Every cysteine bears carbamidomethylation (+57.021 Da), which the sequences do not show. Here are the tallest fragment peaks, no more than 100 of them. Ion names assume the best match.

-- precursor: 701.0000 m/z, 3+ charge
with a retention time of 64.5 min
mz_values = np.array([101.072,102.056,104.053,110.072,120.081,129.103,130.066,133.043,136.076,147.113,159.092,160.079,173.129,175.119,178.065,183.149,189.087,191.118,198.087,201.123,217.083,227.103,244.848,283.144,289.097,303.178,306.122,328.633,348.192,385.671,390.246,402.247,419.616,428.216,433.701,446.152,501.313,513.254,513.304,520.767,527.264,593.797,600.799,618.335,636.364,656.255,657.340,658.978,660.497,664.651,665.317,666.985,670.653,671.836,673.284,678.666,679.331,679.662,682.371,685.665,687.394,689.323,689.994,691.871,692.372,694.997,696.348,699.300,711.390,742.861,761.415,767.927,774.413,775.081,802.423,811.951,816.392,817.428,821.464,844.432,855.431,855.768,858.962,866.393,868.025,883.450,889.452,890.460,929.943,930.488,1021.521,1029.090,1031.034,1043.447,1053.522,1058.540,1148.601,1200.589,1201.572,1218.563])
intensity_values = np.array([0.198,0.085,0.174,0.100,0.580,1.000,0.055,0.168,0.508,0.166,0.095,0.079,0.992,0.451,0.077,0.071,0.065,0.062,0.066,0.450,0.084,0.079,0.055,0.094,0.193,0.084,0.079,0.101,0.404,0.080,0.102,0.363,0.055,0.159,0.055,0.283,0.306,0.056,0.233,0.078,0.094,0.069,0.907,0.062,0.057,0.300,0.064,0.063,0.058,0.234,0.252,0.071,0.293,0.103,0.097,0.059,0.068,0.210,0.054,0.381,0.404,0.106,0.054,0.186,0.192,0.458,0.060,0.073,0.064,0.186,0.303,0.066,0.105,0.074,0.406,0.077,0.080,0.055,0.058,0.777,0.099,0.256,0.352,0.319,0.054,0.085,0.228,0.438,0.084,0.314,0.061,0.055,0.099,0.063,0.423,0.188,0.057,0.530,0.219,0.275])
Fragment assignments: y1 +R = 175.119 | y2 +Q = 303.178 | y3 +V = 402.247 | y4 +V = 501.313 | y5 +W = 687.394 | y6 +D = 802.423 | y7 +Q = 930.488 | y8 +Q = 1058.540 | y9 +C = 1218.563 | y14++ = 929.943 | b4 = 513.254 | b5 +C = 673.284 | b6++ +P = 385.671 | b8 +LC = 1043.447 | y8-H2O++ = 520.767 | b5-NH3 = 656.255 | b5-NH3++ = 328.633 | b7-NH3 = 866.393 | b7-NH3++ = 433.701 | a1 = 101.072 | parent-H2O+++ = 694.997 | imm C(cam) = 133.043 | imm W = 159.092
Best match: QNNRCPLCQQDWVVQR
How sure: 0.99
Chemical formula: C86H137N31O27S2
Calculated mass: 2099.9742 Da
Mass error: +1.9 ppm
Bond coverage: 13 of 15
Source protein: RING-box protein 2 (RNF7, Q9UBF6)
Position in protein: 95-110

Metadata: Organism of origin: Homo sapiens. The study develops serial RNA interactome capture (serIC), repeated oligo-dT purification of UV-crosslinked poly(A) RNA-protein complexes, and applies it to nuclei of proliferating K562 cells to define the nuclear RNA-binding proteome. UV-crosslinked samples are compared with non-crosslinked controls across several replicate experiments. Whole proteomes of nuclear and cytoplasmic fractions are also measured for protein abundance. The sample: strain: K562; material: cytoplasmic fraction; extract: total protein; method: nanoLC-MS/MS Q Exactive Plus, data-dependent. The protein sample was treated with trypsin for digestion. The fragments were produced by HCD.